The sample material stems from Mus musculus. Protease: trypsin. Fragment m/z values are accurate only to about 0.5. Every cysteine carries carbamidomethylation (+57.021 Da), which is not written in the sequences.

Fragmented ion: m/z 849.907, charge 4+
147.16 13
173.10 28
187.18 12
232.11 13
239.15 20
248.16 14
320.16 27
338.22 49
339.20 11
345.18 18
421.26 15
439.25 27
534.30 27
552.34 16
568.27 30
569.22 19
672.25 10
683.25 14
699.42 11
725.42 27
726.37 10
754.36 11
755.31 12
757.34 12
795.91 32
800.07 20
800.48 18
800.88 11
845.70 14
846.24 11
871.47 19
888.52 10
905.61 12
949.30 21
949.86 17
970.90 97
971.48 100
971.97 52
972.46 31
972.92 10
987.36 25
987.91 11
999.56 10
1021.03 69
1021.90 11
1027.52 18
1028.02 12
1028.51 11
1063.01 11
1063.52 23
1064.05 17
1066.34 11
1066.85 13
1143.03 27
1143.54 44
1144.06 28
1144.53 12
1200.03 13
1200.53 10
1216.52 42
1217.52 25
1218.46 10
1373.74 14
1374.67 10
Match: SLHTLFGDKLCAIPNLREN(+0.98)YGELADCCTK
Confidence: 0.55
Not ruled out: SLHTLFGDKLCAIPN(+0.98)LRENYGELADCCTK - 0.25
The fragments leave the site open.
Measured neutral mass: 3395.599 Da
Identified fragments, assuming the first: 147.16 (y1), 248.16 (y2), 568.27 (y4), 683.25 (y5), 754.36 (y6), 1216.52 (y10), 970.90 (y16^2), 1027.52 (y17^2), 1063.01 (y18^2), 1143.03 (y19^2), 1200.03 (y20^2), 949.30 (y24^3), 1066.34 (y27^3), 338.22 (b3), 439.25 (b4), 552.34 (b5), 699.42 (b6), 871.47 (b8), 999.56 (b9), 320.16 (b3-H2O), 421.26 (b4-H2O), 534.30 (b5-H2O), 173.10 (a2), 845.70 (p-H2O^4), 1217.52 (y10 M+1)